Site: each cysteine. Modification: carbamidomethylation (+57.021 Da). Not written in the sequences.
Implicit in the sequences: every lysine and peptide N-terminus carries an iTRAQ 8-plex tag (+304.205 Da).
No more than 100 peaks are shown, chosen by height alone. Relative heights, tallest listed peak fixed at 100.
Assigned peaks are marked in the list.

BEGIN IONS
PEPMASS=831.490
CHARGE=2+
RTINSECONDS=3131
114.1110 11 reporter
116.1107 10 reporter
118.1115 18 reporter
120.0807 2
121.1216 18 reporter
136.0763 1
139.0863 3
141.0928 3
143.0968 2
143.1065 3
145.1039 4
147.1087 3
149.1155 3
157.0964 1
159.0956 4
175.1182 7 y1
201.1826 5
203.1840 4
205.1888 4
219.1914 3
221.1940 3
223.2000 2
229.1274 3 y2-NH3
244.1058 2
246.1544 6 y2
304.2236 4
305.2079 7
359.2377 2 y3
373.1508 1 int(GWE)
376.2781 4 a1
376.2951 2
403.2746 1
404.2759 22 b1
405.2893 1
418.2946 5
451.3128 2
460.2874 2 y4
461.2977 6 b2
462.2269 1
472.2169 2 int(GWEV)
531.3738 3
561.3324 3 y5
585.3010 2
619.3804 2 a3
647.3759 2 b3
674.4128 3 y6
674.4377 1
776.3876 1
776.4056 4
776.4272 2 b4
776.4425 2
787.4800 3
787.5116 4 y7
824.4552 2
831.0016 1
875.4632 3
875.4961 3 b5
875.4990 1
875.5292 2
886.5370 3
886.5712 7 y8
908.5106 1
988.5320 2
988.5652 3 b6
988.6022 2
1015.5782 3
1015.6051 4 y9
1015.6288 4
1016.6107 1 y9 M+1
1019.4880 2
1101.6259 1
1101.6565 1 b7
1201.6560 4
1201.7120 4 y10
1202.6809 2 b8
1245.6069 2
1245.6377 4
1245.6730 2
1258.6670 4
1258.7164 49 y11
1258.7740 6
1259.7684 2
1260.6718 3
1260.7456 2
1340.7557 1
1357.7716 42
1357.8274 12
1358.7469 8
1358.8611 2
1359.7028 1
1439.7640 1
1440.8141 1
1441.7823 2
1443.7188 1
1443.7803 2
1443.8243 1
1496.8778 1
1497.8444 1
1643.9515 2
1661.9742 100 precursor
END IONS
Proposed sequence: VGWEVLLTTIAR (high)
Backbone bonds with an ion: 11 of 11
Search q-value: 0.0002

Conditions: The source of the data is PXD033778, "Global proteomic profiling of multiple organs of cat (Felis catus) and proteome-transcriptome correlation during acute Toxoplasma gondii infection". The material is from Felis catus. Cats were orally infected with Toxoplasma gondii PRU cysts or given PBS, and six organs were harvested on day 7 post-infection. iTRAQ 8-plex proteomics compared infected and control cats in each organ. Sample details: time: 7 days post-infection. Protease: trypsin. The experiment used TripleTOF 5600 as its mass spectrometer.